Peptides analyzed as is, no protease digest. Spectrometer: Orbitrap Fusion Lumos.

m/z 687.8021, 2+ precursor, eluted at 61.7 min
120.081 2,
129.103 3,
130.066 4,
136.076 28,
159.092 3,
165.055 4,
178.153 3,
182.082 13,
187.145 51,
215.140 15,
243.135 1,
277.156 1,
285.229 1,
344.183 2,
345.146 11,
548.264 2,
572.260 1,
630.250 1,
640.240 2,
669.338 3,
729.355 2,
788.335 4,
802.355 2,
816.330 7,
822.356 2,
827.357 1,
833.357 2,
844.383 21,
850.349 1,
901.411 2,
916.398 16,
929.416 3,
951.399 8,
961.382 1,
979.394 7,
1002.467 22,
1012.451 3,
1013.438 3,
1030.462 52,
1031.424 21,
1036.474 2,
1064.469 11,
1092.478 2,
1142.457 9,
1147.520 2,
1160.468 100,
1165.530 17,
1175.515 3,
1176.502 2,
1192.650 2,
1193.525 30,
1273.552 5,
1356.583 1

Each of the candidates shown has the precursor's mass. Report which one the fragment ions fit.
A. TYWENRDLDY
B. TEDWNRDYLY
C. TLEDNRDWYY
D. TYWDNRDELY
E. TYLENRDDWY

C, i.e. TLEDNRDWYY. b and y ions that find a matching peak: 3 for A, 5 for B, 13 for C, 4 for D and 3 for E.

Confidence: very high
Fragment matches:
182.082: y1+
345.146: y2+
802.355: y5+
916.398: y6+
1031.424: y7+
1160.468: y8+
1273.552: y9+
215.140: b2+
344.183: b3+
729.355: b6+
844.383: b7+
1030.462: b8+
1193.525: b9+
1142.457: y8-H2O+
827.357: b7-NH3+
1012.451: b8-H2O+
1013.438: b8-NH3+
1175.515: b9-H2O+
1176.502: b9-NH3+
187.145: a2+
1002.467: a8+
1165.530: a9+
243.135: internal LE
572.260: internal NRDW
136.076: imm Y
159.092: imm W